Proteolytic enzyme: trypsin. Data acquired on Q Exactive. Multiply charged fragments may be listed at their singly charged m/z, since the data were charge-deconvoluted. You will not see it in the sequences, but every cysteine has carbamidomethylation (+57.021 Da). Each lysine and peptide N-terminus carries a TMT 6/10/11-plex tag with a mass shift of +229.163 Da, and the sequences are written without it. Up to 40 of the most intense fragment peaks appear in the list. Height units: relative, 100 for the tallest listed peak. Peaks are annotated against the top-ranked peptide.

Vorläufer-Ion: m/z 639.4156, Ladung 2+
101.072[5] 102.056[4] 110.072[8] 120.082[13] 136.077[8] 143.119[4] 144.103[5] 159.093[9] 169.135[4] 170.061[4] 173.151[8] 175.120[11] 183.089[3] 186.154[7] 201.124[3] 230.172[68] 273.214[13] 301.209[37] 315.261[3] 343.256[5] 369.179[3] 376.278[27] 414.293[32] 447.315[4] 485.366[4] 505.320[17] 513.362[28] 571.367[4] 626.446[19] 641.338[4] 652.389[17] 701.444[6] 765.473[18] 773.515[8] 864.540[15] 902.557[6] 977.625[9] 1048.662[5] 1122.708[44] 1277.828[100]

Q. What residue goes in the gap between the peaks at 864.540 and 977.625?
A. The separation is 113.085, consistent with leucine or isoleucine (L/I) at residue mass 113.084.

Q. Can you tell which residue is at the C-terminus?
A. K, lysine.

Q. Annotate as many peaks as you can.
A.
m/z 102.056: imm. E
m/z 120.082: imm. F
m/z 230.172: cleaved tag
m/z 273.214: a1
m/z 301.209: b1
m/z 376.278: y1
m/z 414.293: b2
m/z 485.366: a3
m/z 505.320: y2
m/z 513.362: b3
m/z 626.446: b4
m/z 652.389: y3
m/z 765.473: y4
m/z 773.515: b5
m/z 864.540: y5
m/z 902.557: b6
m/z 977.625: y6
m/z 1277.828: prec

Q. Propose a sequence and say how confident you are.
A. AIVLFEK
Match confidence: 99%
Close rivals: none

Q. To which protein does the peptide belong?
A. Protein translocase subunit SecD (secD, Q0K731), residues 373 to 379.